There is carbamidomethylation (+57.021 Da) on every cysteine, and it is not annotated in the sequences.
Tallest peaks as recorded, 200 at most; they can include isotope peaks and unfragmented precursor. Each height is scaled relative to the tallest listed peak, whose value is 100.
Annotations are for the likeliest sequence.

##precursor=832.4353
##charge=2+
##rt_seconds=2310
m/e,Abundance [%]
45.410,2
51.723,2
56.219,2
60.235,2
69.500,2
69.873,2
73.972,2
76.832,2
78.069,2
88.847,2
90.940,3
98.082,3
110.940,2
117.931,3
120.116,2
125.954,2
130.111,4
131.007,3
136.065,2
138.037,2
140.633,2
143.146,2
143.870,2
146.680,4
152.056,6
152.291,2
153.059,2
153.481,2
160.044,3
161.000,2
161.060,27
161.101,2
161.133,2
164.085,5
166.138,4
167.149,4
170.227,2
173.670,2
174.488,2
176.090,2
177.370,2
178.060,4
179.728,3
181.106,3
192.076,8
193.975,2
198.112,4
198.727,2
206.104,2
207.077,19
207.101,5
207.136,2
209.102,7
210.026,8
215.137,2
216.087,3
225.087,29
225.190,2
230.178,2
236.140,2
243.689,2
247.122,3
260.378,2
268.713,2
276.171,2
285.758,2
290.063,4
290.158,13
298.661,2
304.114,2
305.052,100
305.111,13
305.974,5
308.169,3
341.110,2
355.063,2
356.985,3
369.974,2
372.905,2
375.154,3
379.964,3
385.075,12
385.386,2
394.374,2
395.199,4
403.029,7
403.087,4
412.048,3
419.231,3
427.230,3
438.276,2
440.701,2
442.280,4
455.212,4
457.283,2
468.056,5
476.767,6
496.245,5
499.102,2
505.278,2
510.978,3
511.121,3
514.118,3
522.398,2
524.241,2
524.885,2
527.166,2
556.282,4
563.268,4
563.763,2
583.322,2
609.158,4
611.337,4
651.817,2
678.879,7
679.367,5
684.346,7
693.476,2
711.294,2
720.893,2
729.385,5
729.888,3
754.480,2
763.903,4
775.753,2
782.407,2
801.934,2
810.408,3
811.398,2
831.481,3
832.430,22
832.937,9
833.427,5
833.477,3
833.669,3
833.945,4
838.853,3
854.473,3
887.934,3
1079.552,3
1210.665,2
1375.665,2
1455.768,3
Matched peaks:
181.11 → a2
207.10 → y2
209.10 → b2
290.16 → b3-18
308.17 → b3
395.20 → b4
455.21 → y4
496.25 → a5
524.24 → b5
563.27 → b6-18
678.88 → b13(2+)
684.35 → y6
729.39 → b14(2+)
729.89 → b14(2+) iso1
763.90 → y15(2+)
782.41 → a8
810.41 → b8
832.43 → parent(2+)
832.94 → parent(2+) iso1
854.47 → y8
1455.77 → y14
Candidates, best first:
- HAVSEGTKAVTKFTST (90%)
PTMs: none
Backbone bonds with an ion: 10 of 15
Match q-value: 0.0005
From protein: Histone H2B (CHLRE_01g062172v5, A8JCT1)

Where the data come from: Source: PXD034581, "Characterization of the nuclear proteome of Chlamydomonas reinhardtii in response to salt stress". The biological source of the sample is Chlamydomonas reinhardtii. The sample: strain: CC-503 cw92 mt+; material: cells; extract: nuclear proteins; medium: TAP medium; time: 24 h. The protease used was trypsin. MS instrument: maXis.